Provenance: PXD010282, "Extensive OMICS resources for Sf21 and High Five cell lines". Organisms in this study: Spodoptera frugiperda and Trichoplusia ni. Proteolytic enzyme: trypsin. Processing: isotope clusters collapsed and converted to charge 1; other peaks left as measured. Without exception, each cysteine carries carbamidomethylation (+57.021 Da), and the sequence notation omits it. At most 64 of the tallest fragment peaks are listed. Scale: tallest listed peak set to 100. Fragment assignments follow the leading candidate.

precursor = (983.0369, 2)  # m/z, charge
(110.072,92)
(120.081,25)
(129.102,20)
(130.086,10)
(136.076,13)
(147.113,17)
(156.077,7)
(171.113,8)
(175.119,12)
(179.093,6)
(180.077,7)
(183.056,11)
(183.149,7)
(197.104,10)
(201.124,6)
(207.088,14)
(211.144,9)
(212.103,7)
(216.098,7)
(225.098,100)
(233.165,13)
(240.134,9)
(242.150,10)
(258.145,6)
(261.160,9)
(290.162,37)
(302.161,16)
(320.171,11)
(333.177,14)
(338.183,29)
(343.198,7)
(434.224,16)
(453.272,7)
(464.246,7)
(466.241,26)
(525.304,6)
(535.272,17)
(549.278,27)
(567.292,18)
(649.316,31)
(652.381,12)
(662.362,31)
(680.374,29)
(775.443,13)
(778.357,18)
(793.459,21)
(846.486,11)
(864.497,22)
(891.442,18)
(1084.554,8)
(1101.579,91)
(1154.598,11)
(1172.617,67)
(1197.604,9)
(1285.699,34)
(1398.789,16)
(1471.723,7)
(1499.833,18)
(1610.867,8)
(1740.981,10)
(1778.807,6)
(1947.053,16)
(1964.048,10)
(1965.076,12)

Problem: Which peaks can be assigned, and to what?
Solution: 147.113 (y1), 333.177 (y3), 434.224 (y4), 535.272 (y5), 649.316 (y6), 778.357 (y7), 891.442 (y8), 1101.579 (y10), 1172.617 (y11), 1285.699 (y12), 1398.789 (y13), 1499.833 (y14), 1740.981 (y16), 225.098 (b2), 338.183 (b3), 466.241 (b4), 567.292 (b5), 680.374 (b6), 793.459 (b7), 864.497 (b8), 129.102 (y1-H2O), 130.086 (y1-NH3), 258.145 (y2-H2O), 1084.554 (y10-NH3), 1154.598 (y11-H2O), 1610.867 (y15-NH3), 207.088 (b2-H2O), 320.171 (b3-H2O), 549.278 (b5-H2O), 662.362 (b6-H2O), 775.443 (b7-H2O), 846.486 (b8-H2O), 197.104 (a2), 652.381 (a6), 1965.076 (prec), 183.149 (int(PL-CO)), 201.124 (int(SI)), 211.144 (int(PL)), 216.098 (int(NT)), 242.150 (int(IQ)), 343.198 (int(IQT)), 453.272 (int(PLLE)), 110.072 (H immonium)

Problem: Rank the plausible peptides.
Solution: {"HSIQTLIAPLLENTTGEK": "99%"}